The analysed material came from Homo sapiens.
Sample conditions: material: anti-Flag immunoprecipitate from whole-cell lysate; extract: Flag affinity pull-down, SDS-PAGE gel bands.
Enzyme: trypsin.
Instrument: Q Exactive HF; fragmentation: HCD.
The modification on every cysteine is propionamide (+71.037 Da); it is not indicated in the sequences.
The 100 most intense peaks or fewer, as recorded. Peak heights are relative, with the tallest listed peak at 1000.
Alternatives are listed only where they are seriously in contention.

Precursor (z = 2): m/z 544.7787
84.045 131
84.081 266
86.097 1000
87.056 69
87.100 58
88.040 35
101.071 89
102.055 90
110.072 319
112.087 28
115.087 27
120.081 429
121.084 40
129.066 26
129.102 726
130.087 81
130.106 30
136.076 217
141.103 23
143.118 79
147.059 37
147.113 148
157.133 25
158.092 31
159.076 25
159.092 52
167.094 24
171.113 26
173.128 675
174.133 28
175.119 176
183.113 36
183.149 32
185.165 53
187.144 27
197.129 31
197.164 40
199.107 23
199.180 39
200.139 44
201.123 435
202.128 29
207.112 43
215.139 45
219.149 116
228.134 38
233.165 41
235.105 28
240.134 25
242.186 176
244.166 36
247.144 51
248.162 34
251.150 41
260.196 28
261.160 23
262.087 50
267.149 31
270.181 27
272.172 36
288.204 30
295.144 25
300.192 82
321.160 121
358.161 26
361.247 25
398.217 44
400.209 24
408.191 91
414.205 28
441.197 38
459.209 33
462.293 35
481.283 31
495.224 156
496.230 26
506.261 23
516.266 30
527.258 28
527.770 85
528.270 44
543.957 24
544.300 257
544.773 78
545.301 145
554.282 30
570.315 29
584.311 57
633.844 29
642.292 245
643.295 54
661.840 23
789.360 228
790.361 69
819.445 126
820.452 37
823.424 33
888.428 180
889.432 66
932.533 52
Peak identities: 147.113 (y1+ +K), 321.160 (y2+ +C), 408.191 (y3+ +S), 495.224 (y4+ +S), 642.292 (y5+ +F), 789.360 (y6+ +F), 888.428 (y7+ +V), 201.123 (b2+ +SI), 300.192 (b3+ +V), 129.102 (y1-H2O+), 130.087 (y1-NH3+), 183.113 (b2-H2O+), 173.128 (a2+), 544.773 (precursor++), 219.149 (int. VF-CO), 247.144 (int. VF), 262.087 (int. SC), 267.149 (int. FF-CO), 295.144 (int. FF), 84.081 (imm. K-NH3), 86.097 (imm. L/I), 120.081 (imm. F), 87.100 (imm. L/I isotope), 121.084 (imm. F isotope), 130.106 (y1-H2O+ isotope), 174.133 (a2+ isotope), 202.128 (b2+ isotope), 496.230 (y4+ isotope), 643.295 (y5+ isotope), 790.361 (y6+ isotope), 889.432 (y7+ isotope)
Proposed peptides:
1) SIVFFSSCK, high, 99%
Molecular formula: C50H77N11O14S
Calculated mass: 1087.5372 Da
Mass error: +5.2 ppm
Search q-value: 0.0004
Order not shown by the fragments: S1-I2